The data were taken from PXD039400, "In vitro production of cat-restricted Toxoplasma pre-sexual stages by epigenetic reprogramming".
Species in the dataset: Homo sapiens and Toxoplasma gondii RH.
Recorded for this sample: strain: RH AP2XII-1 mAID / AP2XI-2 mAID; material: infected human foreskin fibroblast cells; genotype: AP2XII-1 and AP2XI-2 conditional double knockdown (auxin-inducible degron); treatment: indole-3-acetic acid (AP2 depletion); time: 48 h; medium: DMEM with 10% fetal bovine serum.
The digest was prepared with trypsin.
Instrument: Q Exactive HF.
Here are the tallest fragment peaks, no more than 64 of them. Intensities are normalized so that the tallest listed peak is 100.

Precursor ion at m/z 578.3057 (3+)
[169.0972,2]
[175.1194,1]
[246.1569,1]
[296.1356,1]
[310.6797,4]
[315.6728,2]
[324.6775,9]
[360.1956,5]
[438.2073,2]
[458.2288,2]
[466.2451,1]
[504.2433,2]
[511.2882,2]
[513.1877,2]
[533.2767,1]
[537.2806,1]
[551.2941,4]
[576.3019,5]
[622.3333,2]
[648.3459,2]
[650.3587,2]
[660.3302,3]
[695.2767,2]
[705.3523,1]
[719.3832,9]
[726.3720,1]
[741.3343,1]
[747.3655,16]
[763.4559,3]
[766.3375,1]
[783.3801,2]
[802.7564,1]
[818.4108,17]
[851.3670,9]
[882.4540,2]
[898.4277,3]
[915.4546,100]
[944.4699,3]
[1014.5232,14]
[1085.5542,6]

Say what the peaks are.
y(1) 175.1194
y(2) 246.1569
y(4) 504.2433
y(6) 660.3302
y(7) 747.3655
y(8) 818.4108
y(9) 915.4546
y(9)^2 458.2288
y(10) 1014.5232
y(11) 1085.5542
y(15)^2 726.3720
b(2) 169.0972
b(6) 511.2882
b(7) 648.3459
b(7)^2 324.6775
b(8) 719.3832
b(8)^2 360.1956
y(9)-NH3 898.4277
b(7)-H2O^2 315.6728
ASH internal 296.1356

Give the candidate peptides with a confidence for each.
PAIAASHAVPASGVEEAR
Reliability: 0.99

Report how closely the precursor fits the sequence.
The m/z calculates to 578.3041, so the error is +2.8 ppm.

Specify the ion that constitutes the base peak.
That peak, m/z 915.4546, is y(9): the last 9 residues (PASGVEEAR), charge 1+.